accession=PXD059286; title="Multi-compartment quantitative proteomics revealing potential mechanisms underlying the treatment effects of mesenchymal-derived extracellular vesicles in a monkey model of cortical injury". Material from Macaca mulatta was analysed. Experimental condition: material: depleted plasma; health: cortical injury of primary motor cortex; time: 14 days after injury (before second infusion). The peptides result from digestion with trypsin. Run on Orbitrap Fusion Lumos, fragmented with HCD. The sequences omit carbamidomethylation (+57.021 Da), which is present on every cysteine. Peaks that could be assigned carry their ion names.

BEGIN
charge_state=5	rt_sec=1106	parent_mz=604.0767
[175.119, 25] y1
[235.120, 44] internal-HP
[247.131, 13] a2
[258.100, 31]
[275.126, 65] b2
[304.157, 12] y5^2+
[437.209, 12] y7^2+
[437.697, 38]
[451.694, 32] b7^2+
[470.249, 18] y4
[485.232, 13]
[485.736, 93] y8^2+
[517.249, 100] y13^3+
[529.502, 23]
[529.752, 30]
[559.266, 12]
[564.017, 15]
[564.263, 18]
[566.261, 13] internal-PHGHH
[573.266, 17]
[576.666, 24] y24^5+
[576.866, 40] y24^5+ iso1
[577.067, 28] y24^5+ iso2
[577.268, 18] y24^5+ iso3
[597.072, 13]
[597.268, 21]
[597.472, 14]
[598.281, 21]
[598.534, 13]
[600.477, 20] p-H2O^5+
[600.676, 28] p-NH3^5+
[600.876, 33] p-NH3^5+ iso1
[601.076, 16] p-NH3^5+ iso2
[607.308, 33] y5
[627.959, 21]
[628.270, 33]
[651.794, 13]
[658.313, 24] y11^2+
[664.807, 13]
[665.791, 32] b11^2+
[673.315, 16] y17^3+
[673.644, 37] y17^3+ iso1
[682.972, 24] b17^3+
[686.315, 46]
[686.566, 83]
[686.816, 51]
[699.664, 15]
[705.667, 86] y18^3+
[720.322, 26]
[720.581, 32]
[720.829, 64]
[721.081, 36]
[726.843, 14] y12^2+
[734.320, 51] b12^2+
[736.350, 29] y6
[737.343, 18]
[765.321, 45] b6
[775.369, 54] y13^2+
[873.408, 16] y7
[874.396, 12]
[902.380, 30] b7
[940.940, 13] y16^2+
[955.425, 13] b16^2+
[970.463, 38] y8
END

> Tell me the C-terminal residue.
Arginine (R)

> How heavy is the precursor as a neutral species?
Neutral mass: 3015.347 Da; formula: (m/z − 1.00728) × 5.

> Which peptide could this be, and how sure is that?
HHSHEHHPHGHHPHAHHPHEHGTHR
Assignment confidence: near certain
Close rivals: nothing close